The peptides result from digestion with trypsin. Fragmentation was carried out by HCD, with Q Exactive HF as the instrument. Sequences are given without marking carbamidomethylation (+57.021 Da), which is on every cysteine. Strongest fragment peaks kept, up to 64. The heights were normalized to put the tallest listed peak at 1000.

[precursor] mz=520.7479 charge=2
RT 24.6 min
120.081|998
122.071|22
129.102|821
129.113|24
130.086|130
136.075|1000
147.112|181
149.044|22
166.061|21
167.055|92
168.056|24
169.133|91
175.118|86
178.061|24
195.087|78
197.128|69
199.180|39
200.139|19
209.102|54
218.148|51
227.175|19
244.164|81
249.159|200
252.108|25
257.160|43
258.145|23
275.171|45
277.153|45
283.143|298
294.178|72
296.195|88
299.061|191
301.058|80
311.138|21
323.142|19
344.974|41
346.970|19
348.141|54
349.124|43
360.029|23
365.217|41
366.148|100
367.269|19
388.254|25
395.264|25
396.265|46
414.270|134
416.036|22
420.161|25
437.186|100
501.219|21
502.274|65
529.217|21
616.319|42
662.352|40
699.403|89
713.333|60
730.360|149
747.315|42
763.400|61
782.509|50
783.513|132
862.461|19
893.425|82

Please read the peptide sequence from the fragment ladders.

Precursor record: m/z 520.7479 | charge 2+ | neutral mass 1039.481 Da.

y ladder, read from the C-terminal end, beginning with water plus a proton (19.018):
y1 147.112: +128.094 = K
y2 294.178: +147.066 = F
y3 365.217: +71.039 = A
y4 502.274: +137.057 = H
y5 616.319: +114.045 = N
y6 730.360: +114.041 = N
y7 893.425: +163.065 = Y
Delta (MH+ - last y): 147.06 = F

In the b series, reading runs from the N-terminus and begins at a proton (1.007):
b2 311.138: +310.131 = a gap that fits F + Y (order open)
b? 747.315: +436.177 = residues left unassigned
Gap between the last b ion and the whole peptide (MH+, less water): 275.16 = a gap that fits F + K (order open)

The peptide in the match is FYNNHAFK, at 1039.488 Da by calculation.

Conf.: 99%
Peaks accounted for: [(120.08, "imm F"), (129.10, "y1-H2O"), (130.09, "y1-NH3"), (136.08, "imm Y"), (147.11, "y1"), (209.10, "int(HA)"), (252.11, "int(NH)"), (277.15, "y2-NH3"), (283.14, "a2"), (294.18, "y2"), (311.14, "b2"), (323.14, "int(NHA)"), (365.22, "y3"), (366.15, "int(NNH)"), (437.19, "int(NNHA)"), (502.27, "y4"), (529.22, "int(YNNH)"), (616.32, "y5"), (713.33, "y6-NH3"), (730.36, "y6"), (747.32, "b6"), (893.43, "y7")]